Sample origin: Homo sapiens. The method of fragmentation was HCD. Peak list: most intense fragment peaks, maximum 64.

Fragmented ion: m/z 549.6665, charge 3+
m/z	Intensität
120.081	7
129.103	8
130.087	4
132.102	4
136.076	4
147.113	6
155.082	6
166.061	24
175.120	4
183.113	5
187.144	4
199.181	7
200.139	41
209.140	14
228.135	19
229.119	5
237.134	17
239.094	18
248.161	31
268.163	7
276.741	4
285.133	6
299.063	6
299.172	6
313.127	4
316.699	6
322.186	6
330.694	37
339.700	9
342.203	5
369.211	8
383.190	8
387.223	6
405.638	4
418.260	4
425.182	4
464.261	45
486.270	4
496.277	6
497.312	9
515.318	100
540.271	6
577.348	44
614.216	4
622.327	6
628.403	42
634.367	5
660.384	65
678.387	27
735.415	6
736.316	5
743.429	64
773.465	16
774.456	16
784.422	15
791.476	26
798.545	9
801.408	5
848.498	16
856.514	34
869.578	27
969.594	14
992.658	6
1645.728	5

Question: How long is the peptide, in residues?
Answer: The peptide has 15 residues.

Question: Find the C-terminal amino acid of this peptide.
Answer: Lysine (K)

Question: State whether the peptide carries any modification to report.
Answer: No modification to report.

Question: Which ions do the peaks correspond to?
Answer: 129.103 y1-18 | 130.087 y1-17 | 147.113 y1 | 155.082 internal-PG | 200.139 internal-LN-28 | 209.140 a2 | 228.135 internal-LN | 229.119 internal-ID | 237.134 b2 | 248.161 y2 | 268.163 internal-LPG | 330.694 b6-18^2 | 339.700 b6^2 | 342.203 internal-LID | 369.211 internal-PGIT | 383.190 internal-DLPG | 464.261 b4 | 497.312 y5-18 | 515.318 y5 | 577.348 b5 | 628.403 y6 | 660.384 b6-18 | 678.387 b6 | 743.429 y7 | 773.465 b7-18 | 774.456 b7-17 | 791.476 b7 | 856.514 y8 | 969.594 y9

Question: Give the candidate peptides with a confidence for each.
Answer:
- HVLNLTLIDLPGITK (very high, 99%)

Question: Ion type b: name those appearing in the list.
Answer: b2, b4, b5, b6 and b7.